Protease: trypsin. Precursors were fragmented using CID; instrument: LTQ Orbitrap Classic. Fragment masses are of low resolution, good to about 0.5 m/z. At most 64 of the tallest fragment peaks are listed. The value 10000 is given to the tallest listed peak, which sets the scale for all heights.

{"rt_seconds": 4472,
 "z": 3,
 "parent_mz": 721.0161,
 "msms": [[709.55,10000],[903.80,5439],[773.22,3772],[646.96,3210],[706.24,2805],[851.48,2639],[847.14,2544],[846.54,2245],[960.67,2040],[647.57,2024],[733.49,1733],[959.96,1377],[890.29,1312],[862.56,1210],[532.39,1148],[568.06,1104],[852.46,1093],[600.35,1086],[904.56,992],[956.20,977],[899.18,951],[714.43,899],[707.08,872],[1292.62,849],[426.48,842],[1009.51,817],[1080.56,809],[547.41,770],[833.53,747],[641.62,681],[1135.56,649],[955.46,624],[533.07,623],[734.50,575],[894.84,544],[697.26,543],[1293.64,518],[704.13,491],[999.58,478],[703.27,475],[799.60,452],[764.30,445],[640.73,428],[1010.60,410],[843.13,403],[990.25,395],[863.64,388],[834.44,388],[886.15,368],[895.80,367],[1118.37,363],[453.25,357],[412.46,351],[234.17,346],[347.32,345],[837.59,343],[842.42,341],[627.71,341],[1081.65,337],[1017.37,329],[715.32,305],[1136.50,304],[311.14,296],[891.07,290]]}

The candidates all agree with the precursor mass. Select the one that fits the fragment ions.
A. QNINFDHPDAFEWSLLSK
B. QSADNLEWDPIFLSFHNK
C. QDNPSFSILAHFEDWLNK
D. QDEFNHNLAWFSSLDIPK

A, that is, QNINFDHPDAFEWSLLSK.

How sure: 0.99
Interpreted peaks: 234.17 is y2, 347.32 is y3, 453.25 is b4-NH3, 547.41 is y5, 568.06 is b10-H2O++, 600.35 is b5-NH3, 646.96 is y11++, 714.43 is b6-H2O, 715.32 is b6-H2O M+1, 733.49 is y6, 734.50 is y6 M+1, 773.22 is y13++, 846.54 is y14++, 851.48 is b14++ or b7-H2O, 862.56 is y7, 863.64 is y7 M+1, 899.18 is b15-H2O++, 903.80 is y15++, 959.96 is y16++, 1009.51 is y8, 1010.60 is y8 M+1, 1017.37 is y17++, 1080.56 is y9, 1135.56 is b10-NH3, 1136.50 is b10-NH3 M+1, 1292.62 is y11, 1293.64 is y11 M+1